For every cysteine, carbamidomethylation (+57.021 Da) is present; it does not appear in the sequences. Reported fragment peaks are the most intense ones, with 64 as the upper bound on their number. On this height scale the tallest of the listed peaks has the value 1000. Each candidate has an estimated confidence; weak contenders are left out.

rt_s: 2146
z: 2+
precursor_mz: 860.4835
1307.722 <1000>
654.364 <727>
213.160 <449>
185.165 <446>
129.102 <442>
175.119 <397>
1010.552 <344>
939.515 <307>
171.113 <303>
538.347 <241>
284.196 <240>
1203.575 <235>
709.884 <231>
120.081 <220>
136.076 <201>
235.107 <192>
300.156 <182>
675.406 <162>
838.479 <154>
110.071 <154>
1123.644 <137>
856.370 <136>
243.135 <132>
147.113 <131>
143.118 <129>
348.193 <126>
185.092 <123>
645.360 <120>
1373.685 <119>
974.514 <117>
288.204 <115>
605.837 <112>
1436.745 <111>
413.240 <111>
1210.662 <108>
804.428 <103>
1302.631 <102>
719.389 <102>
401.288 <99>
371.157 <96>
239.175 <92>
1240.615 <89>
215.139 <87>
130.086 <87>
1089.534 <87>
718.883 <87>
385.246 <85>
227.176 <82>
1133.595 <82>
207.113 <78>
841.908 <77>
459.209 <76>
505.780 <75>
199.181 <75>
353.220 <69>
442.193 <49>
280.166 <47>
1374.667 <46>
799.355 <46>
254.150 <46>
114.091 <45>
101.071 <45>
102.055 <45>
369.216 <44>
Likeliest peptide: IGIEPSLATYHHIIR
Match confidence: firm
Mods: none; Molecular formula: C79H126N22O21; Intensity explained: 60%; Cleavages seen: 12 of 14; Protein match: Small ribosomal subunit protein mS39 (PTCD3, Q96EY7); Protein positions: 363-377; Protein's organism: Homo sapiens
Peak labels: 102.055 is imm. E | 110.071 is imm. H | 136.076 is imm. Y | 143.118 is a2 | 171.113 is b2 | 175.119 is y1 | 185.092 is internal PS | 199.181 is internal II-CO | 215.139 is internal IE-CO | 227.176 is internal II | 243.135 is internal IE | 284.196 is b3 | 288.204 is y2 | 300.156 is internal GIE | 369.216 is internal PSLA | 385.246 is a4 | 401.288 is y3 | 413.240 is b4 | 505.780 is y8²⁺ | 538.347 is y4 | 605.837 is y10²⁺ | 645.360 is y11-H2O²⁺ | 654.364 is y11²⁺ | 675.406 is y5 | 709.884 is y12-H2O²⁺ | 718.883 is y12²⁺ | 719.389 is y12²⁺ isotope | 939.515 is y7 | 1010.552 is y8 | 1123.644 is y9 | 1210.662 is y10 | 1307.722 is y11

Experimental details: Sample species: Homo sapiens. The sample: run type: fraction series; strain: MHCC97H; material: cells; health: hepatocellular carcinoma; method: Q Exactive, data-dependent LC-MS/MS. Peptides were fragmented with HCD.